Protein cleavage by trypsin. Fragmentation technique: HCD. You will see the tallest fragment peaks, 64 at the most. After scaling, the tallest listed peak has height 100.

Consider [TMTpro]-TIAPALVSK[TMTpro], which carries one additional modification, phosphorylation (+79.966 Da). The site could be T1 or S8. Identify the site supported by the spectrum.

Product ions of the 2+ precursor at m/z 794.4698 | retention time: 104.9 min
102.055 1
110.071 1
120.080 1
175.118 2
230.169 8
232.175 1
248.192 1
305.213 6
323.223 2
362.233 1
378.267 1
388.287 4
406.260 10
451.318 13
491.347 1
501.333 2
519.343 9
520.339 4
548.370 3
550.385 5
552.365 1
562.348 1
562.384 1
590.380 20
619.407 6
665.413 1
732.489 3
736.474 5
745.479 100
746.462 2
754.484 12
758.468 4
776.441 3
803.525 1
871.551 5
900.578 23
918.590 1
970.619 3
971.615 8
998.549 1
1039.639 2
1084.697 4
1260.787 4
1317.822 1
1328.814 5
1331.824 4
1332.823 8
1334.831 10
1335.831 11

S8 fits b1+ at 406.260, b2+ at 519.343 and b3+ at 590.380; the alternative, T1, fails to. The answer is S8, corresponding to [TMTpro]-TIAPALVS[Phospho]K[TMTpro].

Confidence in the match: 99%
Annotated peaks: intact tag 305.213, a1+ 378.267, b1+ 406.260, y1+ 451.318, a2+ 491.347, b2-H2O+ 501.333, b2+ 519.343, y2-H3PO4+ 520.339, a3+ 562.384, b3+ 590.380, y3-H3PO4+ 619.407, y4-H3PO4+ 732.489, p-H3PO4++ 745.479, b5+ 758.468, y5-H3PO4+ 803.525, b6+ 871.551, y6-H3PO4+ 900.578, b7+ 970.619, y7-H3PO4+ 971.615, y6+ 998.549, b8-H3PO4+ 1039.639, y8-H3PO4+ 1084.697